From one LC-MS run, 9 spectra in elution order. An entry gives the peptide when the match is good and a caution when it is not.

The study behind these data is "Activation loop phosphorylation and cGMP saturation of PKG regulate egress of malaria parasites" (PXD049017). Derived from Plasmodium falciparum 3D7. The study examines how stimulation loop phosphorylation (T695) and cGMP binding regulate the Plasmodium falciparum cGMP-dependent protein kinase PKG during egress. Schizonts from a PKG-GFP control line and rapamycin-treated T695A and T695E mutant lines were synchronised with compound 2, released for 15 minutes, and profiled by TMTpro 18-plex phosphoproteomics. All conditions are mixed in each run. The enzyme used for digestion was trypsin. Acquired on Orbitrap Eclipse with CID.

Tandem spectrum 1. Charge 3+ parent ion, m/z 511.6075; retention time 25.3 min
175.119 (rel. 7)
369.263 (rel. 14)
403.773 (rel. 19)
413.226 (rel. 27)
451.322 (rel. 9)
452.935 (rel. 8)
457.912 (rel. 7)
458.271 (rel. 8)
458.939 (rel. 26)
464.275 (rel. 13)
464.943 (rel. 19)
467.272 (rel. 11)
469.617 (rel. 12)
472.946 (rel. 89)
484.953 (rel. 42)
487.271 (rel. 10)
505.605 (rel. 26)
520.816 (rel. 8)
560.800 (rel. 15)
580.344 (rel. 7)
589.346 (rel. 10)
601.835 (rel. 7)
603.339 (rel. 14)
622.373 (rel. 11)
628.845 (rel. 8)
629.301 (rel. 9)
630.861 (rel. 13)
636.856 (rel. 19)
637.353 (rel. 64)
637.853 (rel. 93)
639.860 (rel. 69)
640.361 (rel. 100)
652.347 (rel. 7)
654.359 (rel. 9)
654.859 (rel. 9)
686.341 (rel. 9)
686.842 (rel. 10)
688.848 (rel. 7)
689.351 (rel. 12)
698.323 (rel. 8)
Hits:
1. (+304.21)-K(+304.21)S(+79.97)SEHTR (98%)
Organism: Plasmodium falciparum
Labelled peaks: 175.12 y1 | 369.26 b1(2+) | 403.77 b2-98(2+) | 413.23 y3 | 487.27 b3-18(2+) | 505.61 precursor-18(3+) | 560.80 b4(2+) | 580.34 b5-98(2+) | 629.30 y5 | 630.86 b6-98(2+) | 698.32 y6-98

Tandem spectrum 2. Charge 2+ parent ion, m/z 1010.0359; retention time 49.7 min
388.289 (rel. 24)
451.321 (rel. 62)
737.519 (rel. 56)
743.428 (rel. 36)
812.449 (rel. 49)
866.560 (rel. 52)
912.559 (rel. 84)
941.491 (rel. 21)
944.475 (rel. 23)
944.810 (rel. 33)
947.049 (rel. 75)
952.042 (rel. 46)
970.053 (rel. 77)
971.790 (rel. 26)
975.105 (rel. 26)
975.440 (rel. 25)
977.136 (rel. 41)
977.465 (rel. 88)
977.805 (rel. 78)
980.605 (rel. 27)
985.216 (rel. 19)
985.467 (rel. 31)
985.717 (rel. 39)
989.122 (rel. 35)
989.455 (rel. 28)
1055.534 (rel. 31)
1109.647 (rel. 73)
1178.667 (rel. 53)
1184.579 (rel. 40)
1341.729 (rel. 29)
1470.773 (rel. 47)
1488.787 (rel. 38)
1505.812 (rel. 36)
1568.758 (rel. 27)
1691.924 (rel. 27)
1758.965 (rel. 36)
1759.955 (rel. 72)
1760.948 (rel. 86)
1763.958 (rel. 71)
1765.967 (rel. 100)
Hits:
1. (+304.21)-K(+304.21)ENES(+79.97)YEK(+304.21) (99%)
Organism: Plasmodium falciparum
Labelled peaks: 451.32 y1 | 737.52 b1 | 743.43 y3 | 812.45 y4-98 | 866.56 b2 | 941.49 y5-98 | 980.61 b3 | 1055.53 y6-98 | 1109.65 b4 | 1178.67 b5-98 | 1184.58 y7-98 | 1341.73 b6-98 | 1470.77 b7-98 | 1568.76 b7

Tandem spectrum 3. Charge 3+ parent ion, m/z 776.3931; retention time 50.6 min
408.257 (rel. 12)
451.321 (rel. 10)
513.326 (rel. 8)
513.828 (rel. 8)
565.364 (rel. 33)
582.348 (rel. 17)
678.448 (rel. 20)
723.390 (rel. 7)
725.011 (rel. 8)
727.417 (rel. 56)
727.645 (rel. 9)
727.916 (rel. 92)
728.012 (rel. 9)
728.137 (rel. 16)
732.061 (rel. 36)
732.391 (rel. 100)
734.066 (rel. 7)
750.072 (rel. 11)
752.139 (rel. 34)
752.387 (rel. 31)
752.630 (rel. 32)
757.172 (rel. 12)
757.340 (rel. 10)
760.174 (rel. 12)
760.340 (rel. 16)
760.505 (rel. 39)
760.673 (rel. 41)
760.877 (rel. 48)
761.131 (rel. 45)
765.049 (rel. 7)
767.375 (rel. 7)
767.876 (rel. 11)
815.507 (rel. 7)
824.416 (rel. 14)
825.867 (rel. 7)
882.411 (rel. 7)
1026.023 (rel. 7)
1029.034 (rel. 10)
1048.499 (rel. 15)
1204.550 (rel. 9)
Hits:
1. (+304.21)-NNEGNTNSS(+79.97)PIHINK(+304.21) (70%)
2. (+304.21)-NNEGNTNS(+79.97)SPIHINK(+304.21) (15%)
The fragments leave the site open.
Organism: Plasmodium falciparum
Labelled peaks, assuming the first: 408.26 y4(2+) | 451.32 y1 | 513.33 y6(2+) | 513.83 y6(2+) isotope | 565.36 y2 | 678.45 y3 | 815.51 y4 | 824.42 y12-18(2+) | 1048.50 b7 | 1204.55 b9-98

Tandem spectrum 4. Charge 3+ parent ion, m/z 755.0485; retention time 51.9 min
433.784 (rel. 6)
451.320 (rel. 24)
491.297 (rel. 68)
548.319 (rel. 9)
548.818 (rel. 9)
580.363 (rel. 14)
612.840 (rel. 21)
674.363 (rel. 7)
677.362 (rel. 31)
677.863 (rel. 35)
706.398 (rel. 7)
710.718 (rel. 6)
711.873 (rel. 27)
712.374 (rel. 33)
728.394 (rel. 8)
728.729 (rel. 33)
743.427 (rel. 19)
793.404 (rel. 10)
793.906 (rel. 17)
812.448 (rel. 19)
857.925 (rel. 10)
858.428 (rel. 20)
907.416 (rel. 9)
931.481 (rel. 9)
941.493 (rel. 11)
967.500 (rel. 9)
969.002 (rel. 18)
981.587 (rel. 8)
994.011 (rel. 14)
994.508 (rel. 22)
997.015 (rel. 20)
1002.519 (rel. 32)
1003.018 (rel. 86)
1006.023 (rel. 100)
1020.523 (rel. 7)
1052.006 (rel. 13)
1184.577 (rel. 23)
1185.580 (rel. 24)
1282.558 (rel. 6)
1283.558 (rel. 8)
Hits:
1. (+304.21)-K(+304.21)EDNEES(+79.97)YEK(+304.21) (99%)
Organism: Plasmodium falciparum
Labelled peaks: 433.78 b2(2+) | 451.32 y1 | 491.30 b3(2+) | 548.32 b4(2+) | 548.82 b4(2+) isotope | 580.36 y2 | 612.84 b5(2+) | 677.36 b6(2+) | 677.86 b6(2+) isotope | 711.87 b7-98(2+) | 712.37 b7-98(2+) isotope | 743.43 y3 | 793.40 b8-98(2+) | 793.91 b8-98(2+) isotope | 812.45 y4-98 | 857.93 b9-98(2+) | 941.49 y5-98 | 981.59 b3 | 1184.58 y7-98 | 1185.58 y7-98 isotope | 1282.56 y7 | 1283.56 y7 isotope

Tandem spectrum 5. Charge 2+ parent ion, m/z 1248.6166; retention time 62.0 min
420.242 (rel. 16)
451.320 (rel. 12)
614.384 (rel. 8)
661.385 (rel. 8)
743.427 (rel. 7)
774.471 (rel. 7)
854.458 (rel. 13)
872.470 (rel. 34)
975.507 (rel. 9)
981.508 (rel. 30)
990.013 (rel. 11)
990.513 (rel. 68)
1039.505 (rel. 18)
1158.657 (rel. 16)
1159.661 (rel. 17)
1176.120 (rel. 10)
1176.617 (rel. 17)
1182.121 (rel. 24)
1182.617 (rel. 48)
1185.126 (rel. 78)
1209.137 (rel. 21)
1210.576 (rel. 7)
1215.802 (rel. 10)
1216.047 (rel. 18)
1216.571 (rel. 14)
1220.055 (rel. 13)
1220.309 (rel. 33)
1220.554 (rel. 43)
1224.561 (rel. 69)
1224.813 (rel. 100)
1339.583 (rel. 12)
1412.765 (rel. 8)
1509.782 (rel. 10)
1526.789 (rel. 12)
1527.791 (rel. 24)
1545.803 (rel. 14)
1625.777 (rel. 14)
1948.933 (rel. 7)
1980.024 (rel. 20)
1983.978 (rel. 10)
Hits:
1. (+304.21)-DGAIINNRPS(+79.97)SDEEYK(+304.21) (60%)
2. (+304.21)-DGAIINNRPSS(+79.97)DEEYK(+304.21) (40%)
The fragments leave the site open.
Organism: Plasmodium falciparum
Labelled peaks, assuming the first: 420.24 b1 | 451.32 y1 | 614.38 y2 | 661.39 b4 | 743.43 y3 | 774.47 b5 | 854.46 y4-18 | 872.47 y4 | 990.01 y15-98(2+) | 1158.66 b8 | 1159.66 b8 isotope | 1526.79 b12-98 | 1948.93 y13

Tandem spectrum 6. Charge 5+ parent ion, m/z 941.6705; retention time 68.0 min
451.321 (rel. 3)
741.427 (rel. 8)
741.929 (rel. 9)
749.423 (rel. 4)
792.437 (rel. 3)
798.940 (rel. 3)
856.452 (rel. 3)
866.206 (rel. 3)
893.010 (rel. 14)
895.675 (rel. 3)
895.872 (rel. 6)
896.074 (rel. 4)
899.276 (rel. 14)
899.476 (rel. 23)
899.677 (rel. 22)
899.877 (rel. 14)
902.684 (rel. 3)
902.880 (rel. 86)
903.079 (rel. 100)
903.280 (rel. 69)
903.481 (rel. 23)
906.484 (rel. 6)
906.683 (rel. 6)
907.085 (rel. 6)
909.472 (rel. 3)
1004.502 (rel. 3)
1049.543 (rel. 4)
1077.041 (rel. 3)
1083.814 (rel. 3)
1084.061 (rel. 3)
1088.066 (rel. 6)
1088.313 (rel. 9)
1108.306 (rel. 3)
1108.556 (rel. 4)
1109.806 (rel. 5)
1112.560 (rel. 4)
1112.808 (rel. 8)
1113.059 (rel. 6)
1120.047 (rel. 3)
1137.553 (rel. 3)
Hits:
1. (+304.21)-LTEQEENGTK(+304.21)ES(+79.97)S(+79.97)EETK(+304.21)DDK(+304.21)PEENEK(+304.21) (10%)
2. (+304.21)-LTEQEENGTK(+304.21)ES(+79.97)SEET(+79.97)K(+304.21)DDK(+304.21)PEENEK(+304.21) (10%)
3. (+304.21)-LTEQEENGTK(+304.21)ESS(+79.97)EET(+79.97)K(+304.21)DDK(+304.21)PEENEK(+304.21) (5%)
4. (+304.21)-LT(+79.97)EQEENGTK(+304.21)ES(+79.97)SEETK(+304.21)DDK(+304.21)PEENEK(+304.21) (5%)
The fragments leave the site open.
Labelled peaks, assuming the first: 451.32 y1 | 741.43 y7(2+) | 741.93 y7(2+) isotope | 798.94 y8(2+) | 856.45 y9(2+) | 1049.54 y6

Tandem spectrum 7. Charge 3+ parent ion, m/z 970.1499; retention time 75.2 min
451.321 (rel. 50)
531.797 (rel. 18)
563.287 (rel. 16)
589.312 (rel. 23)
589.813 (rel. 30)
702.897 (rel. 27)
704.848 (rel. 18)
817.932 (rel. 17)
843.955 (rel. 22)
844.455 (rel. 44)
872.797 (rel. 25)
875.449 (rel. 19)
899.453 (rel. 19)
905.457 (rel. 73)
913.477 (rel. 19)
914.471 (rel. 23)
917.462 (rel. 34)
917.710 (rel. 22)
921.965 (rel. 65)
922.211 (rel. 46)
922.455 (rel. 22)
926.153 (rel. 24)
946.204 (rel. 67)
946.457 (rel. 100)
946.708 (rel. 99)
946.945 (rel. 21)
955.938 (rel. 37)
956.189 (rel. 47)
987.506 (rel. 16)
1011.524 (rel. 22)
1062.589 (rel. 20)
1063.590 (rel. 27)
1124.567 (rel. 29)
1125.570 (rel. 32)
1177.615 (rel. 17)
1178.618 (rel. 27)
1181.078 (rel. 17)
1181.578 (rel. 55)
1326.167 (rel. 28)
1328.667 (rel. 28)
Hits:
1. (+304.21)-GRTNTLDDIIVS(+79.97)DHGNSYDK(+304.21) (90%)
Organism: Plasmodium falciparum
Labelled peaks: 451.32 y1 | 531.80 b7(2+) | 589.31 b8(2+) | 589.81 b8(2+) isotope | 843.96 b13-98(2+) | 844.46 b13-98(2+) isotope | 987.51 y6 | 1062.59 b7 | 1063.59 b7 isotope | 1124.57 y7 | 1125.57 y7 isotope | 1177.62 b8

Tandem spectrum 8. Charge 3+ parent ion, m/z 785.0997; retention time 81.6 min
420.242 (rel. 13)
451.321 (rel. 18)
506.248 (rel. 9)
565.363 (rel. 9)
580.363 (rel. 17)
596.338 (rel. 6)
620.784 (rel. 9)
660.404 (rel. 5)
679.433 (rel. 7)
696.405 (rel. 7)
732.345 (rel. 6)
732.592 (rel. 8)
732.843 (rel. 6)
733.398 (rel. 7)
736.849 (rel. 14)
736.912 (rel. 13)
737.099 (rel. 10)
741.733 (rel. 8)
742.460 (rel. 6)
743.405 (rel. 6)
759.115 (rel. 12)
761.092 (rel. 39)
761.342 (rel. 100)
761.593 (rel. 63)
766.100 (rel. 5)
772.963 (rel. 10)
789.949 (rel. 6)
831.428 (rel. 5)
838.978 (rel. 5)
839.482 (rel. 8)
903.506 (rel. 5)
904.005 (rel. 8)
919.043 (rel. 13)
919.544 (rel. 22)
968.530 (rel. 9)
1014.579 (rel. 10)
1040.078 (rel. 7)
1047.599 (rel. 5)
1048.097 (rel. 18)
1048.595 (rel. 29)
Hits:
1. (+304.21)-DGNLS(+79.97)IK(+304.21)EEVEK(+304.21) (90%)
Organism: Plasmodium falciparum
Labelled peaks: 420.24 b1 | 451.32 y1 | 580.36 y2 | 679.43 y3

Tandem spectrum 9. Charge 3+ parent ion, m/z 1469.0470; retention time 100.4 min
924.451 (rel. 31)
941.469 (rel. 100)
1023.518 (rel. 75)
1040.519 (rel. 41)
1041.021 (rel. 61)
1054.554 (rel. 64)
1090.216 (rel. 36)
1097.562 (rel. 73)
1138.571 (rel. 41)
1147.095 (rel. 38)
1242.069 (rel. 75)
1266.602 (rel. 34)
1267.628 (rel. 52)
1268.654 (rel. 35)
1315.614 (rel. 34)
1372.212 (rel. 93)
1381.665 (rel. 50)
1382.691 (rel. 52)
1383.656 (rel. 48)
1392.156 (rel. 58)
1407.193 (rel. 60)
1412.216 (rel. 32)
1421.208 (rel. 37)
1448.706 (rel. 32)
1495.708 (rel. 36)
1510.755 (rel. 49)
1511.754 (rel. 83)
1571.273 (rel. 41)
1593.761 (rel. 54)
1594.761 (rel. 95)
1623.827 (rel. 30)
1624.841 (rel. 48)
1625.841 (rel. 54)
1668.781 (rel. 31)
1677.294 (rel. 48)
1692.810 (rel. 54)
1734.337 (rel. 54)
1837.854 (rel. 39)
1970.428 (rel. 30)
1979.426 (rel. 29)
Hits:
1. (+304.21)-YNNNNVNENNVNENYVIENNVIENNVIDNNM(+15.99)K(+304.21) (90%)
Organism: Plasmodium falciparum
Labelled peaks: 924.45 b5 | 941.47 y5 | 1023.52 b6 | 1040.52 y15(2+) | 1041.02 y15(2+) isotope | 1054.55 y6 | 1266.60 b8 | 1510.76 y10 | 1511.75 y10 isotope | 1593.76 b11 | 1594.76 b11 isotope | 1623.83 y11 | 1624.84 y11 isotope | 1625.84 y11 2nd isotope